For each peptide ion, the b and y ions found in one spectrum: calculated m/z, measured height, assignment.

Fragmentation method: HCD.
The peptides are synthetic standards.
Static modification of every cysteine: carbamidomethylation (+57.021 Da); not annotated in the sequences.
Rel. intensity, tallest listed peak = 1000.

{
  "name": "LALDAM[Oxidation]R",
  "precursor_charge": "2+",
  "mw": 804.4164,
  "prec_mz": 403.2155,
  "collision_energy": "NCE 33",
  "peaks": {"175.119": [923, "y1"],"185.128": [979, "b2"],"311.155": [39, "y5^2+"],"322.154": [51, "y2"],"393.191": [812, "y3"],"508.218": [1000, "y4"],"621.302": [863, "y5"],"692.340": [590, "y6"]}
}

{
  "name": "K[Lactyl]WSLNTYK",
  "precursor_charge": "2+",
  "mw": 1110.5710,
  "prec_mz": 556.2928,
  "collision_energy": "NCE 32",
  "peaks": {"147.113": [249, "y1"],"263.137": [5, "y4^2+"],"310.176": [143, "y2"],"387.203": [183, "b2"],"411.224": [98, "y3"],"474.235": [144, "b3"],"483.240": [19, "b7^2+"],"525.267": [154, "y4"],"638.351": [69, "y5"],"701.362": [9, "b5"],"725.383": [1000, "y6"],"802.409": [37, "b6"],"911.462": [395, "y7"]}
}

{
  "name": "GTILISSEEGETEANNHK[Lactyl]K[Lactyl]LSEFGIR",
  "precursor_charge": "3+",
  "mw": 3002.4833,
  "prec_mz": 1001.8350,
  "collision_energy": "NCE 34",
  "peaks": {"159.076": [66, "b2"],"175.119": [436, "y1"],"272.160": [1000, "b3"],"288.203": [156, "y2"],"345.224": [249, "y3"],"385.245": [875, "b4"],"492.293": [388, "y4"],"498.329": [106, "b5"],"585.361": [38, "b6"],"621.336": [177, "y5"],"679.875": [99, "y10^2+"],"708.367": [614, "y6"],"736.896": [36, "y11^2+"],"793.918": [105, "y12^2+"],"821.452": [460, "y7"],"829.436": [187, "y13^2+"],"893.958": [94, "y14^2+"],"944.482": [187, "y15^2+"],"1009.003": [46, "y16^2+"],"1021.568": [699, "y8"],"1037.514": [344, "y17^2+"],"1102.035": [150, "y18^2+"],"1166.556": [120, "y19^2+"],"1210.072": [190, "y20^2+"],"1221.684": [539, "y9"],"1253.588": [635, "y21^2+"],"1310.130": [238, "y22^2+"],"1358.743": [310, "y10"],"1366.672": [77, "y23^2+"],"1472.786": [149, "y11"],"1586.828": [201, "y12"],"1657.866": [182, "y13"],"1786.908": [79, "y14"],"1887.956": [49, "y15"]}
}

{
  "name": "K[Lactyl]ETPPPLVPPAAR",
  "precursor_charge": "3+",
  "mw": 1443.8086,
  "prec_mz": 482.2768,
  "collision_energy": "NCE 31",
  "peaks": {"175.119": [278, "y1"],"207.627": [66, "y4^2+"],"246.156": [27, "y2"],"256.153": [327, "y5^2+"],"264.637": [47, "b4^2+"],"313.163": [222, "b5^2+"],"330.166": [36, "b2"],"361.690": [102, "b6^2+"],"414.246": [293, "y4"],"418.232": [19, "b7^2+"],"431.214": [75, "b3"],"511.299": [1000, "y5"],"528.266": [58, "b4"],"600.337": [23, "b11^2+"],"610.367": [93, "y6"],"625.319": [162, "b5"],"723.451": [29, "y7"],"820.504": [12, "y8"],"835.456": [161, "b7"],"917.557": [5, "y9"],"934.524": [54, "b8"]}
}

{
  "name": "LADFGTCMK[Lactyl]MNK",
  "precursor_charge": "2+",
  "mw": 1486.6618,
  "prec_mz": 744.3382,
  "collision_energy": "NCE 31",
  "peaks": {"147.113": [559, "y1"],"185.128": [416, "b2"],"261.156": [240, "y2"],"300.155": [1000, "b3"],"392.196": [184, "y3"],"447.224": [244, "b4"],"492.719": [63, "y7^2+"],"592.312": [147, "y4"],"594.764": [32, "y9^2+"],"605.293": [11, "b6"],"723.353": [260, "y5"],"765.324": [85, "b7"],"1041.453": [195, "y8"],"1341.564": [73, "b11"]}
}

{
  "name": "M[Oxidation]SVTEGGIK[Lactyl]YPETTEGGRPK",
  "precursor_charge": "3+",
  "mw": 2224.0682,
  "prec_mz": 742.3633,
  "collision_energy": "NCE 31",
  "peaks": {"147.113": [76, "y1"],"235.075": [335, "b2"],"244.166": [43, "y2"],"257.658": [17, "y5^2+"],"334.143": [375, "b3"],"372.704": [5, "y7^2+"],"400.267": [20, "y3"],"423.227": [30, "y8^2+"],"435.191": [69, "b4"],"457.288": [16, "y4"],"487.749": [19, "y9^2+"],"496.242": [28, "b9^2+"],"514.310": [203, "y5"],"536.275": [311, "y10^2+"],"564.233": [21, "b5"],"617.807": [81, "y11^2+"],"626.300": [36, "b11^2+"],"643.352": [71, "y6"],"678.276": [81, "b7"],"717.865": [92, "y12^2+"],"744.400": [164, "y7"],"774.407": [13, "y13^2+"],"791.360": [88, "b8"],"802.918": [20, "y14^2+"],"831.428": [146, "y15^2+"],"845.448": [192, "y8"],"895.950": [70, "y16^2+"],"913.412": [4, "b17^2+"],"946.473": [247, "y17^2+"],"974.490": [157, "y9"],"991.462": [39, "b18^2+"],"991.477": [39, "b9"],"996.008": [38, "y18^2+"],"1039.524": [77, "y19^2+"],"1071.543": [1000, "y10"],"1154.540": [43, "b10"],"1234.606": [266, "y11"],"1434.722": [107, "y12"],"1661.849": [4, "y15"]}
}

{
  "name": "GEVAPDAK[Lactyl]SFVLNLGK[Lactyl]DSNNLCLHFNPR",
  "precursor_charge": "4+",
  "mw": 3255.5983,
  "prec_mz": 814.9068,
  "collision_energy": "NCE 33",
  "peaks": {"175.119": [158, "y1"],"187.071": [662, "b2"],"272.172": [546, "y2"],"286.140": [1000, "b3"],"335.675": [60, "y5^2+"],"357.177": [291, "b4"],"386.215": [479, "y3"],"392.217": [9, "y6^2+"],"454.230": [21, "b5"],"528.774": [12, "y8^2+"],"533.283": [584, "y4"],"569.257": [14, "b6"],"581.946": [33, "y14^3+"],"587.293": [15, "b11^2+"],"640.294": [64, "b7"],"670.342": [746, "y5"],"743.846": [10, "y12^2+"],"772.057": [9, "b21^3+"],"783.426": [351, "y6"],"840.410": [107, "b8"],"843.904": [53, "y13^2+"],"872.415": [229, "y14^2+"],"927.442": [65, "b9"],"986.997": [163, "b18^2+"],"1044.018": [43, "b19^2+"],"1074.510": [180, "b10"],"1173.579": [177, "b11"],"1237.597": [86, "b22^2+"],"1284.627": [29, "y10"],"1286.663": [64, "b12"],"1400.706": [46, "b13"],"1402.195": [50, "y23^2+"],"1513.790": [14, "b14"],"1743.823": [31, "y14"]}
}

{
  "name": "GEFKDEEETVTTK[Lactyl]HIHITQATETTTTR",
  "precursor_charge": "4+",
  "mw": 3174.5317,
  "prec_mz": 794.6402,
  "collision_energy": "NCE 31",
  "peaks": {"175.119": [70, "y1"],"187.071": [45, "b2"],"276.167": [41, "y2"],"377.214": [21, "y3"],"405.204": [55, "y7^2+"],"478.262": [137, "y4"],"482.698": [53, "b8^2+"],"533.222": [49, "b9^2+"],"577.262": [58, "b5"],"579.310": [259, "y5"],"603.987": [54, "y15^3+"],"651.978": [114, "b16^3+"],"706.304": [19, "b6"],"708.352": [224, "y6"],"738.057": [110, "y19^3+"],"789.720": [45, "b20^3+"],"805.418": [12, "y14^2+"],"809.400": [276, "y7"],"835.347": [12, "b7"],"852.392": [25, "b14^2+"],"866.417": [79, "b22^3+"],"880.437": [237, "y8"],"905.476": [144, "y15^2+"],"956.000": [192, "y16^2+"],"964.389": [124, "b8"],"977.463": [38, "b16^2+"],"1006.524": [255, "y17^2+"],"1008.496": [59, "y9"],"1034.005": [92, "b17^2+"],"1056.058": [119, "y18^2+"],"1065.437": [145, "b9"],"1106.582": [15, "y19^2+"],"1109.543": [217, "y10"],"1148.558": [1000, "b19^2+"],"1164.505": [58, "b10"],"1222.627": [49, "y11"],"1357.659": [17, "y23^2+"],"1359.686": [38, "y12"],"1472.770": [59, "y13"],"1816.860": [23, "b15"]}
}

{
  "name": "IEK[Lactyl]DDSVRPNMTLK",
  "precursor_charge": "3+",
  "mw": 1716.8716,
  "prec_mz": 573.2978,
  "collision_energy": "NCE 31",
  "peaks": {"147.113": [542, "y1"],"243.134": [283, "b2"],"260.197": [207, "y2"],"361.245": [76, "y3"],"430.206": [12, "b7^2+"],"430.245": [35, "y7^2+"],"443.250": [106, "b3"],"479.779": [7, "y8^2+"],"492.285": [25, "y4"],"508.256": [16, "b8^2+"],"523.295": [183, "y9^2+"],"556.783": [23, "b9^2+"],"580.808": [137, "y10^2+"],"613.804": [29, "b10^2+"],"638.322": [378, "y11^2+"],"673.304": [26, "b5"],"703.381": [85, "y6"],"738.380": [899, "y12^2+"],"802.901": [1000, "y13^2+"],"859.404": [9, "b7"],"859.482": [9, "y7"],"958.550": [30, "y8"],"1045.582": [28, "y9"],"1160.609": [12, "y10"],"1226.601": [23, "b10"],"1275.636": [18, "y11"],"1458.689": [40, "b12"]}
}